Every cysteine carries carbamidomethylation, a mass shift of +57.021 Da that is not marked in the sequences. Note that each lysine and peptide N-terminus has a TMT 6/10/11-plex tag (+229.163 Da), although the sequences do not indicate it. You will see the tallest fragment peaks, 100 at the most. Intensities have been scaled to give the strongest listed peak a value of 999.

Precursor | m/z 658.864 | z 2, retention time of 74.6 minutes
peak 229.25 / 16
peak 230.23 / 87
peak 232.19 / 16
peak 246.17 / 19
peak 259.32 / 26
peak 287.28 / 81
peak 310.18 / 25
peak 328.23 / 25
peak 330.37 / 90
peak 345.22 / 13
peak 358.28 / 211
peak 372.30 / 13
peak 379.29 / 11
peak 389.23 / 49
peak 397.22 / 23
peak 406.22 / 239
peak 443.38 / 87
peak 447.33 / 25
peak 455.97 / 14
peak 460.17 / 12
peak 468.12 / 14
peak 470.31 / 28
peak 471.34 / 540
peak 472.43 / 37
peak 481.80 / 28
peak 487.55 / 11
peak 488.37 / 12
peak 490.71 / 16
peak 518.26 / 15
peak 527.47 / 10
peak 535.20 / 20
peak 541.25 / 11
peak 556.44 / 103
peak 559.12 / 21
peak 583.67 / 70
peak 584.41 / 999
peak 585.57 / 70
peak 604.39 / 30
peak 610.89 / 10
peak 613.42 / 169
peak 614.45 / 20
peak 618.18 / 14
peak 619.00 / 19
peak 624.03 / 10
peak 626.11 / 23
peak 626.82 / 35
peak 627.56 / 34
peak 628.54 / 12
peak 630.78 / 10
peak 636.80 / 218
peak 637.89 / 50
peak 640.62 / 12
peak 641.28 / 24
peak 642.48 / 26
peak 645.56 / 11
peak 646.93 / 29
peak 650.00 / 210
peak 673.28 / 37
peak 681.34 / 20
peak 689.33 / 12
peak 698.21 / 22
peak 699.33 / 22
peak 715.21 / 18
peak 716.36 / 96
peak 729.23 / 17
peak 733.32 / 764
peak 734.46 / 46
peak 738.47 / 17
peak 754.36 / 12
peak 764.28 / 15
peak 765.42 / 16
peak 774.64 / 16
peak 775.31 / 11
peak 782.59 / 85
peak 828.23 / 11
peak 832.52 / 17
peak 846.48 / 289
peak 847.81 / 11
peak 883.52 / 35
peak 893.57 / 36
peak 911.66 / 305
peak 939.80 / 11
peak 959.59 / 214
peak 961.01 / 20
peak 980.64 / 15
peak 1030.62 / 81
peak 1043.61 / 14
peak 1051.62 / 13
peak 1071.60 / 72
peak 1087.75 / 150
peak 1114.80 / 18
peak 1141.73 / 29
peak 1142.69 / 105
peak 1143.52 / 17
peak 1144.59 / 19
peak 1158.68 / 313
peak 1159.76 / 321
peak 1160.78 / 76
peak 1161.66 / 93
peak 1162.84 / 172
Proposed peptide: GALLPTECAR (very strong)
PTMs: only the fixed ones
Theoretical neutral mass: 1315.7121 Da
Bond coverage: 8 of 9
Peak labels: 584.41 is b4, 733.32 is y6, 471.34 is b3, 911.66 is b7, 846.48 is y7, 406.22 is y3, 959.59 is y8, 358.28 is b2, 650.00 is precursor-H2O(2+), 1142.69 is b9, 556.44 is a4, 716.36 is y6-NH3, 330.37 is a2, 443.38 is a3, 782.59 is b6, 287.28 is b1, 1030.62 is y9, 1071.60 is b8, 585.57 is b4 13C, 389.23 is y3-NH3, 734.46 is y6 13C, 472.43 is b3 13C, 893.57 is b7-H2O, 259.32 is a1, 535.20 is y4, 1143.52 is b9 13C

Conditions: organism=Paratrimastix pyriformis. The sample: material: cells; tmt channels: differential centrifugation subcellular fractions (LOPIT). Cleavage enzyme: trypsin. Mass spectrometer Orbitrap Fusion, fragmentation CID. Fragment masses are of low resolution, good to about 0.5 m/z.